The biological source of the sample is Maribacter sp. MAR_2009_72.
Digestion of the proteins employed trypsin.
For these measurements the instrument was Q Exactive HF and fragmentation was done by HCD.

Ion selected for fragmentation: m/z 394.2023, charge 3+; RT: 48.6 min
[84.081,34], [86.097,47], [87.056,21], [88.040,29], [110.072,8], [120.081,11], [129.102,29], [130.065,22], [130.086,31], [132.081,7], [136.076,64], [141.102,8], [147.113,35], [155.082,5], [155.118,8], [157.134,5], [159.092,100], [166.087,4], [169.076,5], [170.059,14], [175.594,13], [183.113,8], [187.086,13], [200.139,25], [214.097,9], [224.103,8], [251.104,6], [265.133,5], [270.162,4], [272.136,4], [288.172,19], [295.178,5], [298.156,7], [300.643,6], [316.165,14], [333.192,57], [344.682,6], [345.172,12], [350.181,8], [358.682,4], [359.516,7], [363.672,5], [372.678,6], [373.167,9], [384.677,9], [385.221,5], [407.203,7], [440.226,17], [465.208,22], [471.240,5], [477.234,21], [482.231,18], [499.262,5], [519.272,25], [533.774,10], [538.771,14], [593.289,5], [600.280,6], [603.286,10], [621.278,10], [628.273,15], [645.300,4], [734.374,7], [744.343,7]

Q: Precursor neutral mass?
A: The value is 1179.585 Da, the product of (m/z − 1.00728) and 3.

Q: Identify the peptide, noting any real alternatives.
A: NIRDYWWK (99%)

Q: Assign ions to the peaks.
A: 84.081 imm K-NH3, 86.097 imm L/I, 87.056 a1, 88.040 imm D, 129.102 y1-H2O, 130.086 y1-NH3, 136.076 imm Y, 147.113 y1, 159.092 imm W, 200.139 a2, 272.136 internal-RD, 316.165 y2-NH3, 333.192 y2, 345.172 internal-WW-CO, 373.167 internal-WW, 385.221 internal-IRD, 477.234 y6 2+, 482.231 b4-NH3, 499.262 b4, 519.272 y3, 533.774 y7 2+, 621.278 internal-RDYW, 645.300 b5-NH3

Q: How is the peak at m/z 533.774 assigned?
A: m/z 533.774 represents y7 2+, namely the last 7 residues (IRDYWWK), charge 2+.

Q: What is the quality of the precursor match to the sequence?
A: Calc. m/z 394.2015, error +2.2 ppm.

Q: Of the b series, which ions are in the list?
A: b4.

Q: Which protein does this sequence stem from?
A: Glycine--tRNA ligase (glyQS, A0ABY0UZ23, Maribacter dokdonensis), residues 47 to 54.